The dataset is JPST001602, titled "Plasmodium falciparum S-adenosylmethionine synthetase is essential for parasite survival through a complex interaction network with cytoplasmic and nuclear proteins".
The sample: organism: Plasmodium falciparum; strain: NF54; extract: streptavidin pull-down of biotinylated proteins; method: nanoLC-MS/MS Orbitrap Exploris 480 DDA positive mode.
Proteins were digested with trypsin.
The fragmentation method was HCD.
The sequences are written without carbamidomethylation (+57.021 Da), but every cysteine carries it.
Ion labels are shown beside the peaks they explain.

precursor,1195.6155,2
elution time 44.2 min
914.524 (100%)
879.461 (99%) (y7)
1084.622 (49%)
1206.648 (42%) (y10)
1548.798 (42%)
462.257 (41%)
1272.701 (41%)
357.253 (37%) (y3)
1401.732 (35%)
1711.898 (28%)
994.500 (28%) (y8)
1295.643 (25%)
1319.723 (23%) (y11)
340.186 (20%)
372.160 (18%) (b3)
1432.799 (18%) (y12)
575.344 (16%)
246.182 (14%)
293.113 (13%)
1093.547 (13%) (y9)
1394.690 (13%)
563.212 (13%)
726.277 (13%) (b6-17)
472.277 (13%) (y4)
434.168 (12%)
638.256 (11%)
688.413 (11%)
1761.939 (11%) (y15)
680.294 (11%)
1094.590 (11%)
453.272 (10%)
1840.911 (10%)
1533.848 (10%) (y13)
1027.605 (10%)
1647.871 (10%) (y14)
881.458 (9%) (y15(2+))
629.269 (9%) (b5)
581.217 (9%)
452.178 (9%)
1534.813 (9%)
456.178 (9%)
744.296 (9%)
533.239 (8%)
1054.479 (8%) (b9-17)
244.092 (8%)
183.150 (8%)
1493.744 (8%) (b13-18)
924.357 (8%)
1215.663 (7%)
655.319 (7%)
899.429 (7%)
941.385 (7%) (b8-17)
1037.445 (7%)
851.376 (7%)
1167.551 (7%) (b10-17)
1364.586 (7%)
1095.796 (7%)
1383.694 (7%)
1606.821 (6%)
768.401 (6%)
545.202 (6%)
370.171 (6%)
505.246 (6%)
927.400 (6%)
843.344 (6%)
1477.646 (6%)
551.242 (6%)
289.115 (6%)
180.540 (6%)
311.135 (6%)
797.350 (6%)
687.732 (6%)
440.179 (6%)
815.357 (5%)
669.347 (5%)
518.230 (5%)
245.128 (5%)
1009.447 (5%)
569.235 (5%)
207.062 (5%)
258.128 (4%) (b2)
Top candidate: WANEQNNTLILVDPFYDPIK
Estimated probability: 0.90
Mods: none
Molecular formula: C111H164N26O33
Precursor mass error: +8.8 ppm
Matched intensity: 33%
Cleavages seen: 13 of 19
Measured neutral mass: 2389.216 Da
Order taken from the database: W1-A2, E4-Q5, P14-Y16, P18-K20